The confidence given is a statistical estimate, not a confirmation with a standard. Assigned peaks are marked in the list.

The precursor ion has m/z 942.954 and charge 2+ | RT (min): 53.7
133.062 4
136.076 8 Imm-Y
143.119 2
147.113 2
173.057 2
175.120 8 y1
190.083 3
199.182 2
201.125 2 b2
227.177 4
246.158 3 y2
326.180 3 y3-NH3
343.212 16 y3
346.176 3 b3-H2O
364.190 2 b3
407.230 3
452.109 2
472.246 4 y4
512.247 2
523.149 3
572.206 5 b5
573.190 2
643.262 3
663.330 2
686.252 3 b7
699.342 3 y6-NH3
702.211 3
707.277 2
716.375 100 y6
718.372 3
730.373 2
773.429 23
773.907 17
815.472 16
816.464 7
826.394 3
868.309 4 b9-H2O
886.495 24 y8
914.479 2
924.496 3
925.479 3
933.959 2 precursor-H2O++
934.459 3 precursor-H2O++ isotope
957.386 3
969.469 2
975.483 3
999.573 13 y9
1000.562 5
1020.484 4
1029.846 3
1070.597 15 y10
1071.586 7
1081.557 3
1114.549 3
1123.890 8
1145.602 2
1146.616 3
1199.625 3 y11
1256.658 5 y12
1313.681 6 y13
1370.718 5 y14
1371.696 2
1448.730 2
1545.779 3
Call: LSYC[Trioxidation]GGGEALAVPFEPAR
Confidence: fairly confident, 90%
PTMs: trioxidation on C4; Backbone bonds with an ion: 14 of 17; Source protein: UPF0598 protein C8orf82 (C8orf82, Q6P1X6); Position in protein: 127-144; Neutral mass: 1883.893 Da

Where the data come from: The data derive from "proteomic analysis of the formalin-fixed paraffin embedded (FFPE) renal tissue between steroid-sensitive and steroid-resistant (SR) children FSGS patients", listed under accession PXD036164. The sample was obtained from Homo sapiens. Experimental condition: material: kidney biopsy, formalin-fixed paraffin-embedded; clinical group: focal segmental glomerulosclerosis (children). Cleavage enzyme: trypsin. Acquisition: HCD on Q Exactive HF.